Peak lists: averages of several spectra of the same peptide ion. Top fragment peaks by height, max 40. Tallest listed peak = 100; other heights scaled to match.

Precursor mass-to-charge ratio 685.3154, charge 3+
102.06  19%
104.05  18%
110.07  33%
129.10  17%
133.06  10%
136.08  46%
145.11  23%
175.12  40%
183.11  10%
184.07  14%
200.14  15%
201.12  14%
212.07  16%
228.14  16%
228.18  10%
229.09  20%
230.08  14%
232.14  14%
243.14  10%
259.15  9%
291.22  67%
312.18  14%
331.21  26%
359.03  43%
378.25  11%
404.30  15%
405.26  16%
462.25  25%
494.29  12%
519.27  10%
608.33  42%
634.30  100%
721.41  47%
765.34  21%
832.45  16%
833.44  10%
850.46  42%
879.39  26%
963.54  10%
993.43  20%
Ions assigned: immonium E at 102.06, immonium M at 104.05, immonium H at 110.07, cleaved tag at 145.11, y1 at 175.12, int(NL-CO) at 200.14, int(NL) at 228.14, int(NN) at 229.09, b1 at 232.14, int(LE) at 243.14, y2 at 312.18, b2 at 331.21, b3 at 462.25, y4-H3PO4 at 494.29, b4 at 519.27, y5-H3PO4 at 608.33, b5 at 634.30, y6-H3PO4 at 721.41, b6 at 765.34, y7-H3PO4 at 850.46, b7 at 879.39, y8-H3PO4 at 963.54, b8 at 993.43
Shortlist: {"[+144.1021]-SVMGDMNNLELNS[+79.9663]LHR": "99%"}
Modifications: an iTRAQ 4-plex tag on the N-terminus and phosphorylation on S13 | Residues the ladder does not order: L9-L14

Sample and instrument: Sample origin: Plasmodium falciparum. Fragmentation type: HCD.